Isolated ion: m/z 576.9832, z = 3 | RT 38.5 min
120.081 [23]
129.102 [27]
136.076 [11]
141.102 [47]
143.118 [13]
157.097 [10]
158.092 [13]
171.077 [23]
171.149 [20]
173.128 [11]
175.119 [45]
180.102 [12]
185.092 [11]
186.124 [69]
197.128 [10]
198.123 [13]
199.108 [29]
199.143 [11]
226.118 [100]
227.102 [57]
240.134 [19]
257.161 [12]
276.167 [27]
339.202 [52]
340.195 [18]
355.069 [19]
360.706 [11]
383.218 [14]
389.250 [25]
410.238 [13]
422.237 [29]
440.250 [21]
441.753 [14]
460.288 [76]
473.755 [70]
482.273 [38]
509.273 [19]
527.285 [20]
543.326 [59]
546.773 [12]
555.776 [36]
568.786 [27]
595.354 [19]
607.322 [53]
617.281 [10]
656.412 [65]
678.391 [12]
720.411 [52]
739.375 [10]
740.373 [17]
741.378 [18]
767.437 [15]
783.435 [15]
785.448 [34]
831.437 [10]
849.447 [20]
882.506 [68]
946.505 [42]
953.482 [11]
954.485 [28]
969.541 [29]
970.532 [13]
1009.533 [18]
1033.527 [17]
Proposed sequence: [Carbamidomethyl]-KAPQLTSPELM[Oxidation]ALTR
Confidence: medium
Lower-ranked matches: K[Carbamidomethyl]APQLTSPELM[Oxidation]ALTR (very low)
Labelled peaks for the first candidate: 120.081 = b2-H2O 2+ | 157.097 = int(SP-CO) | 158.092 = y1-NH3 | 175.119 = y1 | 185.092 = int(SP) | 186.124 = b1 | 198.123 = int(PQ-CO) | 199.108 = int(PE-CO) | 226.118 = int(PQ) | 227.102 = int(PE) | 240.134 = b2-NH3 | 257.161 = b2 | 276.167 = y2 | 339.202 = int(PQL) | 340.195 = b6-NH3 2+ | 360.706 = y6 2+ | 383.218 = b7-H2O 2+ | 389.250 = y3 | 410.238 = int(APQL) | 440.250 = int(PQLT) | 441.753 = y8-CH4SO 2+ | 460.288 = y4 | 473.755 = y8 2+ | 482.273 = b4 | 527.285 = int(PQLTS) | 543.326 = y5-CH4SO | 595.354 = b5 | 607.322 = y5 | 656.412 = y6-CH4SO | 678.391 = b6-H2O | 720.411 = y6 | 783.435 = b7 | 785.448 = y7-CH4SO | 831.437 = y7-H2O | 849.447 = y7 | 882.506 = y8-CH4SO | 946.505 = y8 | 969.541 = y9-CH4SO | 1009.533 = b9 | 1033.527 = y9

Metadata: Cleaved with trypsin. Fragment spectra were generated by HCD and measured on Q Exactive HF.